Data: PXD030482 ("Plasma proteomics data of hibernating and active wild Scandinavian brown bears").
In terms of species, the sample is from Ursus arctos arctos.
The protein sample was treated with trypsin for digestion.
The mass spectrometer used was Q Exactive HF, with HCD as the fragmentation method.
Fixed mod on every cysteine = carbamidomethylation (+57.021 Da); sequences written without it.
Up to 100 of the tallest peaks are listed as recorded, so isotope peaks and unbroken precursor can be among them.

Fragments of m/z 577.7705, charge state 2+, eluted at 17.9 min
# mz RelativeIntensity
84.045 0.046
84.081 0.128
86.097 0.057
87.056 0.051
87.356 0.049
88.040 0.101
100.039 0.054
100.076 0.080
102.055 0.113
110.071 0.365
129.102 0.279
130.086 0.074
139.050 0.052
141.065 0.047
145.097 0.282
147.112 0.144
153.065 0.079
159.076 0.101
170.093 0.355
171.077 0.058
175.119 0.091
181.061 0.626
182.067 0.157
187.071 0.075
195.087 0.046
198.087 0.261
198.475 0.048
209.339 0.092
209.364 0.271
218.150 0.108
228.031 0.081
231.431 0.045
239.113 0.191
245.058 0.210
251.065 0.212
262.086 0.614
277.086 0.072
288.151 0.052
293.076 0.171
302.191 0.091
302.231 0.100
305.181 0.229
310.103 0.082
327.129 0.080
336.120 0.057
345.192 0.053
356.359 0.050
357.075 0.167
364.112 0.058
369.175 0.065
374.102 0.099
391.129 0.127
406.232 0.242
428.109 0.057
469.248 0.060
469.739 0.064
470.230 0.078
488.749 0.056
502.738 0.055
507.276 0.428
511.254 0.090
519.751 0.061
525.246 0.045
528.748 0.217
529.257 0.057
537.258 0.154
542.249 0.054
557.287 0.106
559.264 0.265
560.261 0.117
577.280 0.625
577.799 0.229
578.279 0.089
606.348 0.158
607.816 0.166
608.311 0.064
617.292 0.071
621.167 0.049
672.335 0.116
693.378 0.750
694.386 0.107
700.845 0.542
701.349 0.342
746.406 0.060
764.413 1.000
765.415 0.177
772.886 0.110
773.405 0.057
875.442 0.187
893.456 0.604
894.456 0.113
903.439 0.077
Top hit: NM(ox)EASVTTSAK
Reliability: very high
Matched intensity: 43%; Cleavages seen: 9 of 10; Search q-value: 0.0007
Labelled peaks: imm E-H2O at 84.05, imm K-NH3 at 84.08, a1 at 87.06, imm E at 102.06, y1-H2O at 129.10, y1-NH3 at 130.09, y1 at 147.11, b2-CH4SO at 198.09, y2 at 218.15, b2-NH3 at 245.06, b2 at 262.09, y3-NH3 at 288.15, y3 at 305.18, b3-CH4SO at 327.13, b3-NH3 at 374.10, b3 at 391.13, y4 at 406.23, y5 at 507.28, y6 at 606.35, y7 at 693.38, y7 M+1 at 694.39, y8-H2O at 746.41, y8 at 764.41, y8 M+1 at 765.42, y9-H2O at 875.44, y9 at 893.46, y9 M+1 at 894.46